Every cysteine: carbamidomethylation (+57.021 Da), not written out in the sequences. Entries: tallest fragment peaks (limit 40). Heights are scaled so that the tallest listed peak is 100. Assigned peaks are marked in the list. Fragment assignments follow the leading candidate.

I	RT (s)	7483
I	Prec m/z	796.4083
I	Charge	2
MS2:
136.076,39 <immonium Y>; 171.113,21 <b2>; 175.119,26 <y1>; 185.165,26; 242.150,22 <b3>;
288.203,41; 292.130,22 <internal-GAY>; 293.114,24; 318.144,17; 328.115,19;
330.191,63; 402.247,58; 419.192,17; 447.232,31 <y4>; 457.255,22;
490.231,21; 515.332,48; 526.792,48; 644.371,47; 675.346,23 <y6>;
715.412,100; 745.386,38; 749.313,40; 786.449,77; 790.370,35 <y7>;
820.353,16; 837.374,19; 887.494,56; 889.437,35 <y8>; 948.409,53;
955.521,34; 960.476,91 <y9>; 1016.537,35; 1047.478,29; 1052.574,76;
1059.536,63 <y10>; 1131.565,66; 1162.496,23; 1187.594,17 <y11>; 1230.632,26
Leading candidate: IGAYQVAVDLDGSQR - very strong
PTMs: none | Theoretical neutral mass: 1590.8002 Da | Precursor error: +1.2 ppm | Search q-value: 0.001 | Protein: Translation initiation factor IF-2 (infB, P9WKK1) | Protein positions: 435-449 | Order taken from the database: I1-G2, L10-D11, G12-Q14

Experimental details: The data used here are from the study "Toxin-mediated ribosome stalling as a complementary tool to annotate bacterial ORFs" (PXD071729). The sample material stems from Mycobacterium tuberculosis H37Rv. Digestion enzyme: trypsin. Instrument | Orbitrap Eclipse.